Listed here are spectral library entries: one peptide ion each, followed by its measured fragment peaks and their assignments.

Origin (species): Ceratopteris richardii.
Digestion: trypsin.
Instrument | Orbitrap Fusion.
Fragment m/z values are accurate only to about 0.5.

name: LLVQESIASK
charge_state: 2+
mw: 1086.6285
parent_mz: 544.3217
MZ: [199.1, 227.0, 228.0, 234.1, 290.0, 305.2, 310.0, 326.2, 421.2, 422.4, 430.5, 431.2, 438.3, 451.7, 454.0, 484.3, 487.3, 503.1, 505.2, 506.1, 508.5, 509.7, 513.1, 514.4, 522.0, 523.0, 524.9, 525.9, 527.0, 528.7, 531.7, 532.7, 534.4, 535.3, 536.2, 537.5, 583.2, 634.2, 635.1, 665.2, 667.2, 676.2, 678.8, 679.4, 680.4, 715.4, 731.2, 762.2, 763.2, 765.2, 778.1, 779.1, 780.2, 781.1, 810.3, 811.3, 860.3, 861.2, 862.2, 893.3, 941.3, 942.3, 950.3, 951.2]
h: [16, 25, 6, 7, 8, 5, 9, 10, 7, 5, 6, 42, 6, 27, 6, 7, 7, 5, 13, 5, 5, 5, 13, 5, 6, 7, 6, 21, 15, 5, 11, 18, 46, 81, 12, 7, 5, 24, 7, 6, 9, 5, 5, 6, 6, 7, 5, 45, 18, 6, 14, 7, 13, 6, 6, 8, 10, 100, 45, 14, 13, 8, 17, 9]
annotation: ["a2", "b2", null, "y2", null, "y3", null, "b3", null, null, null, "y8(2+)", null, null, null, null, null, null, "y5", "y5 iso1", null, null, null, null, null, null, null, null, null, null, null, null, null, "precursor-H2O(2+)", null, null, "b5", "y6", "y6 iso1", null, null, null, null, null, null, null, null, "y7", "y7 iso1", "b7-H2O", null, null, null, null, null, null, null, "y8", "y8 iso1", null, "b9", "b9 iso1", null, null]
Confidence: near certain, 99%

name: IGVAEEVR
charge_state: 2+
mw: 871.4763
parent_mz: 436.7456
MZ: [156.9, 171.1, 175.1, 185.1, 201.0, 225.1, 243.1, 260.1, 270.1, 274.1, 279.0, 283.1, 299.1, 313.1, 314.3, 318.1, 327.0, 335.8, 341.1, 344.7, 351.6, 363.1, 401.1, 402.0, 403.1, 413.2, 414.3, 416.1, 417.3, 418.2, 419.2, 420.1, 421.1, 422.0, 424.2, 425.1, 426.1, 427.3, 428.2, 429.3, 499.9, 531.5, 532.2, 533.1, 547.2, 548.2, 560.2, 561.2, 581.1, 595.1, 603.1, 604.0, 632.2, 658.2, 671.2, 673.2, 688.2, 689.2, 698.2, 702.2, 703.1, 726.1, 759.2, 760.1]
h: [11, 13, 13, 17, 6, 12, 6, 8, 17, 11, 11, 6, 32, 17, 7, 8, 43, 9, 11, 38, 29, 10, 29, 7, 12, 9, 7, 7, 8, 24, 33, 9, 7, 7, 10, 16, 8, 48, 69, 12, 7, 9, 34, 10, 81, 7, 30, 9, 6, 16, 100, 26, 9, 7, 8, 28, 100, 42, 6, 26, 15, 10, 47, 18]
annotation: ["y1-H2O", null, null, null, null, null, null, null, "b3", "y2", null, null, null, "a4", null, null, null, null, "b4", null, "y6(2+)", null, null, null, "y3", null, null, null, null, null, null, null, null, null, null, null, null, "precursor-H2O(2+)", null, null, null, null, "y4", "y4 iso1", null, null, null, null, "b6-H2O", null, "y5", "y5 iso1", null, null, null, null, null, null, "b7", "y6", "y6 iso1", null, "y7", "y7 iso1"]
Confidence: near certain, 99%

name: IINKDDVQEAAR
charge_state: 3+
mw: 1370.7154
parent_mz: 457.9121
MZ: [157.1, 199.1, 200.2, 227.1, 227.9, 238.4, 241.0, 246.0, 262.3, 278.6, 287.8, 297.7, 312.4, 313.2, 317.2, 343.3, 347.2, 352.0, 355.2, 369.2, 385.7, 391.4, 399.7, 400.8, 405.5, 408.7, 417.6, 420.9, 422.6, 425.9, 428.8, 432.3, 437.0, 438.7, 439.9, 440.8, 441.8, 443.1, 444.3, 446.1, 447.4, 448.5, 449.4, 450.3, 500.0, 514.6, 520.3, 528.5, 544.7, 545.4, 564.0, 565.1, 573.4, 574.3, 575.7, 584.3, 621.5, 627.2, 629.9, 664.2, 700.3, 717.4, 779.5, 829.3]
h: [4, 15, 4, 14, 4, 4, 5, 14, 4, 7, 8, 6, 3, 5, 12, 4, 5, 20, 6, 11, 15, 8, 11, 10, 7, 4, 4, 5, 5, 4, 5, 7, 7, 8, 17, 21, 11, 5, 5, 43, 10, 10, 42, 10, 4, 9, 5, 7, 4, 6, 7, 25, 100, 45, 4, 4, 6, 4, 14, 4, 4, 8, 4, 6]
annotation: ["y1-H2O", "a2", null, "b2", null, null, null, "y2", null, null, null, null, null, "a3", "y3", null, null, null, null, null, "y7-H2O(2+)", null, "b7(2+)", null, null, null, null, null, null, null, null, null, null, null, null, null, null, null, null, "y4", null, null, null, null, null, null, null, null, null, null, null, null, "y10(2+)", null, null, "b5", null, null, "y11(2+)", null, null, null, null, null]
Confidence: near certain, 99%

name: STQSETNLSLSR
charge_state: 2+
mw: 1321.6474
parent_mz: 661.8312
MZ: [342.3, 356.6, 375.2, 461.0, 462.5, 476.6, 478.8, 480.1, 533.5, 540.3, 548.9, 556.9, 557.6, 562.5, 565.1, 568.0, 573.4, 575.4, 580.8, 589.9, 590.6, 595.1, 598.0, 603.9, 607.8, 609.0, 613.2, 624.8, 626.1, 629.7, 630.9, 632.2, 633.9, 635.1, 636.4, 640.5, 641.5, 643.2, 644.2, 645.4, 652.9, 673.3, 689.8, 693.1, 706.9, 730.5, 732.9, 733.7, 748.3, 764.0, 788.6, 790.2, 843.4, 844.5, 886.6, 905.5, 906.1, 919.3, 930.6, 934.5, 997.6, 1007.4, 1054.0, 1215.5]
h: [11, 14, 12, 11, 27, 9, 26, 12, 11, 13, 16, 21, 9, 20, 15, 42, 15, 26, 9, 10, 11, 11, 10, 17, 11, 10, 47, 13, 35, 40, 23, 10, 48, 24, 14, 10, 39, 90, 89, 21, 100, 13, 22, 11, 15, 31, 23, 20, 12, 19, 29, 25, 13, 10, 10, 25, 14, 13, 13, 20, 9, 14, 19, 15]
annotation: [null, null, "y3", null, "y4", null, null, null, "b5", null, null, null, null, null, null, "y10(2+)", null, "y5", null, null, null, null, null, null, null, null, null, null, null, null, null, null, null, null, null, null, null, null, null, null, "precursor-H2O(2+)", null, null, null, null, "b7-H2O", null, null, "b7", null, null, null, "b8-H2O", null, null, null, null, null, null, null, null, null, null, null]
Confidence: near certain, 99%